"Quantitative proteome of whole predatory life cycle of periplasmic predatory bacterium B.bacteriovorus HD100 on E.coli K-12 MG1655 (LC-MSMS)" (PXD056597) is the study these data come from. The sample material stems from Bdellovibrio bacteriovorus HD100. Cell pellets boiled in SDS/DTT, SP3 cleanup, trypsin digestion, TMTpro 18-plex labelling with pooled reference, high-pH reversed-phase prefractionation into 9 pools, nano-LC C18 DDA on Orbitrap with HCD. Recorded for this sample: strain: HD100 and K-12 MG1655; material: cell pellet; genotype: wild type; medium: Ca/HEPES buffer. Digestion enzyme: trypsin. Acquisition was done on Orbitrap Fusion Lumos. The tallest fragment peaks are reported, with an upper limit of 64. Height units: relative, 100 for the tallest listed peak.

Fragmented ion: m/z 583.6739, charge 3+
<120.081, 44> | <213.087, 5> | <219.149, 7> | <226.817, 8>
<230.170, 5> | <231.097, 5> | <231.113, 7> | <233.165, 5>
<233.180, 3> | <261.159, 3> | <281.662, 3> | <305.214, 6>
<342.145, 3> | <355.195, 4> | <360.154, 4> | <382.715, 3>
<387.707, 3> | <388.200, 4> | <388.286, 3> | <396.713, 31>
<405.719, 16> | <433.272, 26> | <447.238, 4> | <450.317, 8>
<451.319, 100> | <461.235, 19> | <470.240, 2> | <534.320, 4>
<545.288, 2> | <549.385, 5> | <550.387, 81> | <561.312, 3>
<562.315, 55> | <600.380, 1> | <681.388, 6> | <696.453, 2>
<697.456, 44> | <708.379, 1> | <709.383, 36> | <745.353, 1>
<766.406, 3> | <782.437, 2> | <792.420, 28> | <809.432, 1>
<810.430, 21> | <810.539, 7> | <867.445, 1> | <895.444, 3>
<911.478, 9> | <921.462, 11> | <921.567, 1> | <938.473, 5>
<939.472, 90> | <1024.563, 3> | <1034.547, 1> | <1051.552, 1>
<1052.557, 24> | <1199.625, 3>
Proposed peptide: (tmtpro)-QEFTELFVK(tmtpro) (prob. 0.99)
Chemical formula: C70[13C]14H131N13[15N]4O22
Theoretical neutral mass: 1748.0006 Da
Precursor error: -0.4 ppm
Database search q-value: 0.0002
Species: Bdellovibrio bacteriovorus
Order not fixed by the main ion series: none
Annotation:
mz,ion
451.319,y1
939.472,b5
550.387,y2
562.315,b2
697.456,y3
120.081,immonium F
709.383,b3
792.420,b4-H2O
433.272,b1
1052.557,b6
810.430,b4
921.462,b5-H2O
911.478,a5
810.539,y4
681.388,a3
305.214,whole tag
231.097,internal-TE
233.165,internal-LF-CO
213.087,internal-TE-H2O
534.320,a2
1024.563,a6
261.159,internal-LF
1199.625,b7
545.288,b2-NH3
782.437,a4
1034.547,b6-H2O
921.567,y5-H2O